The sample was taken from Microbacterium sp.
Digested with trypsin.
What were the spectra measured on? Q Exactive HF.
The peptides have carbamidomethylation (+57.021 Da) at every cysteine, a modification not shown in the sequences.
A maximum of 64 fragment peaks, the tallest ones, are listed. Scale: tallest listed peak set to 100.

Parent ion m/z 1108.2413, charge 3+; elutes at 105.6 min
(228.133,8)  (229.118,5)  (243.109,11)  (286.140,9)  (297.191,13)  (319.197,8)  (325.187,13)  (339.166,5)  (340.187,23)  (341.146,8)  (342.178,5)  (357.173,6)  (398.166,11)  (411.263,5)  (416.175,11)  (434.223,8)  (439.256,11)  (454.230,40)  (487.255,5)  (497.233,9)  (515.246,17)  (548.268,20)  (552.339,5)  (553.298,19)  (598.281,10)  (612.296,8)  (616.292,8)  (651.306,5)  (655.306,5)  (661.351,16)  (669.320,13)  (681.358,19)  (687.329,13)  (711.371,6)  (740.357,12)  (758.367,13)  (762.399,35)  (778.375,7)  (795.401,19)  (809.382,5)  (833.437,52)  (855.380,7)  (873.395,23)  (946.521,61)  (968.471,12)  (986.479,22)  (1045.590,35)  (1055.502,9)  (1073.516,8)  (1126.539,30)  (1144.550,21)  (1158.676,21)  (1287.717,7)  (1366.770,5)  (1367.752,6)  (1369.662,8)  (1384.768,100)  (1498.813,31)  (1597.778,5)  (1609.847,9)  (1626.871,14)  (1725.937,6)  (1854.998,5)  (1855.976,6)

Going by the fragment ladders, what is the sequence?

The precursor at m/z 1108.2413, charge 3+, has a neutral mass of 3321.702 Da.

y series, C-terminal end first, starting from the mass of water plus a proton (19.018):
y(n) 319.197: +300.179 = residues not identified by this step
y(n) 434.223: +115.026 = D
y(n) 548.268: +114.045 = N
y(n) 661.351: +113.083 = L/I
y(n) 762.399: +101.048 = T
y(n) 833.437: +71.038 = A
y(n) 946.521: +113.084 = L/I
y(n) 1045.590: +99.069 = V
y(n) 1158.676: +113.086 = L/I
y(n) 1287.717: +129.041 = E
y(n) 1384.768: +97.051 = P
y(n) 1498.813: +114.045 = N
y(n) 1626.871: +128.058 = Q
y(n) 1725.937: +99.066 = V
From the end of the y ladder to the whole peptide (MH+): 1596.77 = residues not identified by this step

b ions read from the N-terminal end; the starting point is a proton (1.007):
b(n) 416.175: +415.168 = residues not identified by this step
b(n) 515.246: +99.071 = V
b(n) 616.292: +101.046 = T
b(n) 687.329: +71.037 = A
b(n) 758.367: +71.038 = A
b(n) 873.395: +115.028 = D
b(n) 986.479: +113.084 = L/I
b(n) 1073.516: +87.037 = S
b(n) 1144.550: +71.034 = A
b(n) 1369.662: +225.112 = possibly P + Q (order not shown)
b(n) 1597.778: +228.116 = possibly D + L/I, or E + V (order not shown)

Together the steps give {415.168}VTAADLSA{225.112}{228.116}VQNPELVLATLND{300.179}, with each open stretch written as its mass. L = Leu or Ile.

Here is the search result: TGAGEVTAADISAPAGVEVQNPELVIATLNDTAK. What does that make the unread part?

TGAGE weighs 415.170, for the gap of 415.168.
PAG weighs 225.111, for the gap of 225.112.
VE weighs 228.111, for the gap of 228.116.
TAK weighs 300.180, for the gap of 300.179.
Calculated mass 3321.694 Da; observed 3321.702 Da.

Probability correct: 99%
Matched peaks: [(319.197, "y3"), (434.223, "y4"), (548.268, "y5"), (661.351, "y6"), (762.399, "y7"), (833.437, "y8"), (946.521, "y9"), (1045.590, "y10"), (1158.676, "y11"), (1287.717, "y12"), (1384.768, "y13"), (1498.813, "y14"), (1626.871, "y15"), (1725.937, "y16"), (416.175, "b5"), (515.246, "b6"), (616.292, "b7"), (687.329, "b8"), (758.367, "b9"), (873.395, "b10"), (986.479, "b11"), (1073.516, "b12"), (1144.550, "b13"), (1369.662, "b16"), (1597.778, "b18"), (1366.770, "y13-H2O"), (1367.752, "y13-NH3"), (1609.847, "y15-NH3"), (398.166, "b5-H2O"), (497.233, "b6-H2O"), (598.281, "b7-H2O"), (669.320, "b8-H2O"), (740.357, "b9-H2O"), (855.380, "b10-H2O"), (968.471, "b11-H2O"), (1055.502, "b12-H2O"), (1126.539, "b13-H2O"), (228.133, "internal VQ"), (229.118, "internal EV"), (243.109, "internal QN"), (286.140, "internal GEV"), (325.187, "internal PAGV"), (340.187, "internal PEL"), (341.146, "internal NPE"), (342.178, "internal VQN"), (439.256, "internal PELV"), (454.230, "internal NPEL"), (552.339, "internal PELVI"), (553.298, "internal PAGVEV")]